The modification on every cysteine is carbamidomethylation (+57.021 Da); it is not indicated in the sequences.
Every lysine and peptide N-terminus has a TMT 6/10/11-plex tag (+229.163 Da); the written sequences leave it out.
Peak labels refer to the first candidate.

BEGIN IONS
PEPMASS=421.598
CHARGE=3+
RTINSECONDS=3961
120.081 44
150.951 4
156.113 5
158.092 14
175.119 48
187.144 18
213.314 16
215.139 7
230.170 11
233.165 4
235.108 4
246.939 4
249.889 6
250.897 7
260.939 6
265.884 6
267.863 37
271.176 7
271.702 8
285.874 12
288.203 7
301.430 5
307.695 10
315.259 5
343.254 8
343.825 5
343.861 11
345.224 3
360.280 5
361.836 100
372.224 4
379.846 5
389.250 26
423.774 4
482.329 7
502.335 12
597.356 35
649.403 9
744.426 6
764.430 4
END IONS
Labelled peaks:
- Imm-F, 120.081
- y1-NH3, 158.092
- y1, 175.119
- IT-CO internal, 187.144
- IT internal, 215.139
- intact tag, 230.170
- y2-NH3, 271.176
- y2, 288.203
- b3 2+, 307.695
- a1, 315.259
- b1, 343.254
- y3-NH3, 372.224
- y3, 389.250
- b2-NH3, 482.329
- y4, 502.335
- b3-NH3, 597.356
- y5, 649.403
- b4-NH3, 744.426
- y6, 764.430
Putative IDs: {"LRDFITLR": 0.99}
Monoisotopic mass: 1261.7709 Da
Bonds covered: 7 of 7
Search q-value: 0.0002
Measured neutral mass: 1261.772 Da
Order taken from the database: none

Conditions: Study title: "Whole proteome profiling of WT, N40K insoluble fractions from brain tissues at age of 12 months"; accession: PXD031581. This one is from Mus musculus. Conditions of this sample: run type: fraction series; material: hippocampus; time: 12 months of age; extract: RIPA-insoluble fraction (8 M urea, 2% SDS); tmt mix: wild type and N40K transgenic; fraction: 30. Proteins were digested with trypsin. Peptides were fragmented with HCD and the spectra were recorded on Q Exactive HF.